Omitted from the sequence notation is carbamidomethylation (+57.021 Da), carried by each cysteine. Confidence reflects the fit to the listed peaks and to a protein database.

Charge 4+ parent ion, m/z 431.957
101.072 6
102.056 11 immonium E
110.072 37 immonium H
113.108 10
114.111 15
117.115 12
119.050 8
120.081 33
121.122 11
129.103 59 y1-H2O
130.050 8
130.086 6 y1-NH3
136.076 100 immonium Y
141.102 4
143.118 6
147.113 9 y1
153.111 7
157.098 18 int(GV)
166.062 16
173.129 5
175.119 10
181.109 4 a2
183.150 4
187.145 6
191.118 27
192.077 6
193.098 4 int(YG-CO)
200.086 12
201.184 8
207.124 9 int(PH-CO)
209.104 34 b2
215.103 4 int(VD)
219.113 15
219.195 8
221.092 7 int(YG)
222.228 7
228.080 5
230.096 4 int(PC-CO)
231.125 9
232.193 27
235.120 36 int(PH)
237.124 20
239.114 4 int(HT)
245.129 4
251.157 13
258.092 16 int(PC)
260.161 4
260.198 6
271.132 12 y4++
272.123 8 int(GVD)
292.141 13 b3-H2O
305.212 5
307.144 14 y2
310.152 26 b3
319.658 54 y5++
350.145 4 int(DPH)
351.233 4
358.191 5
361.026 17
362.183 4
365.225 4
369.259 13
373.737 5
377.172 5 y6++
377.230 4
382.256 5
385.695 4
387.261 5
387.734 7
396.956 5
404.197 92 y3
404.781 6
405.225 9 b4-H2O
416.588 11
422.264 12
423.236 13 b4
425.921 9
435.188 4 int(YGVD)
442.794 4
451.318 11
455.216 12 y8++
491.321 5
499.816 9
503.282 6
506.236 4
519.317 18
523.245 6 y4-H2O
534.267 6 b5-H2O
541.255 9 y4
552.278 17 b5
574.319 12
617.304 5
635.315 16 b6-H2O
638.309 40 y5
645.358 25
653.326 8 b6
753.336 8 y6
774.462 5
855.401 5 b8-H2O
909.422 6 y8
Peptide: AHTLETYGVDPHPCK
Probability: 99%
Other possibilities: none in contention
Mods: only the fixed ones
Monoisotopic mass: 1723.7988 Da
Explained intensity: 57%
Bonds covered: 12 of 14
From protein: FERM domain-containing protein 3 (FRMD3, A2A2Y4)
Organism: Homo sapiens
Observed mass: 1723.799 Da
Order not fixed by the main ion series: A1-H2, G8-V9

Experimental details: The origin of the sample is Homo sapiens. Sample details: material: kidney tissue; method: LC-MS/MS, Q Exactive HF. The sample was digested using trypsin. Fragmentation was done with HCD.